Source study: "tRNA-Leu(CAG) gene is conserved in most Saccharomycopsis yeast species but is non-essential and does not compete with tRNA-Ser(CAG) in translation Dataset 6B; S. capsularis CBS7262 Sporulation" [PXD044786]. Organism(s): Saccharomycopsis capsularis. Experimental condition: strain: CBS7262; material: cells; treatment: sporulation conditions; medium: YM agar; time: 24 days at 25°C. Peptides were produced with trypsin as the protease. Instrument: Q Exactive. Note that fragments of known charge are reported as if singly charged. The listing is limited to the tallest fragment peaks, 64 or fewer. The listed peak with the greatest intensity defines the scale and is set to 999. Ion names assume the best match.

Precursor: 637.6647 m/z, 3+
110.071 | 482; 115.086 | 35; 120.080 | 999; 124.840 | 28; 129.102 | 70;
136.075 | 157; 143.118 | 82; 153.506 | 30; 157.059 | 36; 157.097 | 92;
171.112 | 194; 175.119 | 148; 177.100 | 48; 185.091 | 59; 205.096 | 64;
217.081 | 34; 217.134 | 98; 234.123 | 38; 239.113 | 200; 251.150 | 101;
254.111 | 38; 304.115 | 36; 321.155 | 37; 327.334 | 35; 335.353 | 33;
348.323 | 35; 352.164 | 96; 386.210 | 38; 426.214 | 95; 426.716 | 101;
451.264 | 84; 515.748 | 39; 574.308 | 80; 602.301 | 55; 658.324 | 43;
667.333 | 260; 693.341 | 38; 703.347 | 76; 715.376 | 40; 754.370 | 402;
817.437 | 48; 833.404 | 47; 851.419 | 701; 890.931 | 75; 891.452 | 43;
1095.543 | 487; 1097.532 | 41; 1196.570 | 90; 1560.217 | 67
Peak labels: Imm-H = 110.071, Imm-F = 120.080, Imm-Y = 136.075, a2 = 143.118, int(PS-CO) = 157.097, b2 = 171.112, y1 = 175.119, int(GF-CO) = 177.100, int(PS) = 185.091, int(GF) = 205.096, int(SE) = 217.081, int(HT) = 239.113, int(LH) = 251.150, int(SSE) = 304.115, y2-NH3 = 321.155, int(GFF) = 352.164, y7++ = 426.214, y7++ iso1 = 426.716, y3 = 451.264, y11-H2O++ = 658.324, y5 = 667.333, y6 = 754.370, y7-H2O = 833.404, y7 = 851.419, y15-NH3++ = 890.931, y9 = 1095.543
Candidate: LGFFLHTPFPSSEIYR
Match probability: 0.90
Modified residues: none
Formula: C93H131N21O23
Calculated monoisotopic mass: 1909.9727 Da
Explained intensity: 82%
Bonds covered: 7 of 15
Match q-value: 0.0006
Protein match: Trehalose-6-phosphate synthase (DASC09_042690, A0AAV5QR85)
Precursor neutral mass: 1909.972 Da
Stretches of unproven order: L1-G2, F3-T7, P8-F9, S12-E13, I14-Y15